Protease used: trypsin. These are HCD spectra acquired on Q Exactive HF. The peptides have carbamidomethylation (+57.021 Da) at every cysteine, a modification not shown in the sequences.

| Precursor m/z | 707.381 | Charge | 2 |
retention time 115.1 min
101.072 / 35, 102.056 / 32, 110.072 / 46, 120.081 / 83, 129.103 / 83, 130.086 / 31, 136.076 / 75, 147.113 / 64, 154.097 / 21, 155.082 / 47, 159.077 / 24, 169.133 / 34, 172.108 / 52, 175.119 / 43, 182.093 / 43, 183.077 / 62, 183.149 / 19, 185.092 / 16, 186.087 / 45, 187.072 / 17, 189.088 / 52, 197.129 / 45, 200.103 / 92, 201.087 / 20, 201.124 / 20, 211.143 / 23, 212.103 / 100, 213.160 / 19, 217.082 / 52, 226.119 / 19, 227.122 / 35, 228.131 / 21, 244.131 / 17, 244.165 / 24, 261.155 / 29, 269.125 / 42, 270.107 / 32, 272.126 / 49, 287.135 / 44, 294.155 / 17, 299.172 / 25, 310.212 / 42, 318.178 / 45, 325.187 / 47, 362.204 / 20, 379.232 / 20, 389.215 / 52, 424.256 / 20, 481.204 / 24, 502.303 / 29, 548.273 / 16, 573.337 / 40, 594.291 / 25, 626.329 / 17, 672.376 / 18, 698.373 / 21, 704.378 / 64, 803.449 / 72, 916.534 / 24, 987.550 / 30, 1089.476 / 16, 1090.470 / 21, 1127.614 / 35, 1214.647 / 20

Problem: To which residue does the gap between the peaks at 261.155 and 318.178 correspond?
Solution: A difference of 57.023 is observed; it matches glycine (G), residue mass 57.021.

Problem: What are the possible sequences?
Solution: QASPNIVMALAGNK
Probability: 99%

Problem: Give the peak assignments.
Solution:
m/z 212.103: internal PN
m/z 200.103: b2
m/z 129.103: y1-H2O
m/z 803.449: y8
m/z 704.378: y7
m/z 147.113: y1
m/z 183.077: b2-NH3
m/z 172.108: a2
m/z 389.215: y4
m/z 325.187: internal PNI
m/z 318.178: y3
m/z 287.135: b3
m/z 182.093: b2-H2O
m/z 269.125: b3-H2O
m/z 573.337: y6
m/z 1127.614: y11
m/z 101.072: a1
m/z 270.107: b3-NH3
m/z 130.086: y1-NH3
m/z 502.303: y5
m/z 261.155: y2
m/z 594.291: b6-NH3
m/z 481.204: b5-NH3
m/z 159.077: internal AS
m/z 916.534: y9
m/z 698.373: precursor-H2O 2+
m/z 1214.647: y12
m/z 424.256: internal PNIV
m/z 213.160: internal IV
m/z 626.329: internal PNIVMA
m/z 244.131: y2-NH3
m/z 185.092: internal SP